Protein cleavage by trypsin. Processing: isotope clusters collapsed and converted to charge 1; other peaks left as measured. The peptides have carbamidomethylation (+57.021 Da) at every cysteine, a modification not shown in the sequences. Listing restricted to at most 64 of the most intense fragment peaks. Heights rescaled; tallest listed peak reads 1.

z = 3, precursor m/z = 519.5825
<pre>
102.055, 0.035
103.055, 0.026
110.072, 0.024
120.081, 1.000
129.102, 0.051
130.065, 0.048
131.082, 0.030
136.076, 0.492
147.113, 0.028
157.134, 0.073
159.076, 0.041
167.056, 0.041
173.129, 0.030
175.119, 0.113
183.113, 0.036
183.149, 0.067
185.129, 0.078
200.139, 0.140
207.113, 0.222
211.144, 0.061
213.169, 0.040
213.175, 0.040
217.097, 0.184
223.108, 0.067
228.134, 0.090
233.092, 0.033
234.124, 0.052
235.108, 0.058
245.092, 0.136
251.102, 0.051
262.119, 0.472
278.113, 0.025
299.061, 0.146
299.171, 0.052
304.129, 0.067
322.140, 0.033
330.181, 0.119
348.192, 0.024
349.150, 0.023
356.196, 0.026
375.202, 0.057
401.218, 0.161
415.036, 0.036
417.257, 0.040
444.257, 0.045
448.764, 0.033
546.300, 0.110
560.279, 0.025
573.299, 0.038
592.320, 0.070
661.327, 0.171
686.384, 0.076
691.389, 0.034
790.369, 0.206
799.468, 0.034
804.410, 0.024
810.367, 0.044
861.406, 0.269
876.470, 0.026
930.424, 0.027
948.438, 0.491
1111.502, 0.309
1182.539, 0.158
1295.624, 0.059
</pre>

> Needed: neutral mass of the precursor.
1555.726 Da [(m/z − 1.00728) × 3].

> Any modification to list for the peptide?
No, nothing to report.

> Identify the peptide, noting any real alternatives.
FNLAYSAEDENKR, near certain

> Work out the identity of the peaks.
y1 175.119, y3 417.257, y4 546.300, y5 661.327, y6 790.369, y7 861.406, y8 948.438, y9 1111.502, y10 1182.539, y11 1295.624, b2 262.119, b3 375.202, y8-H2O 930.424, b2-NH3 245.092, a2 234.124, int(SA-CO) 131.082, int(LA-CO) 157.134, int(SA) 159.076, int(LA) 185.129, int(NL-CO) 200.139, int(AY-CO) 207.113, int(YS-CO) 223.108, int(NL) 228.134, int(YS-H2O) 233.092, int(AY) 235.108, int(YS) 251.102, int(NLA) 299.171, int(AYS-H2O) 304.129, int(AYS) 322.140, int(LAY) 348.192, imm E 102.055, imm F 120.081, imm Y 136.076

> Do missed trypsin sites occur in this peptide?
The sequence shows 1: after K12.

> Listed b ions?
b2 and b3.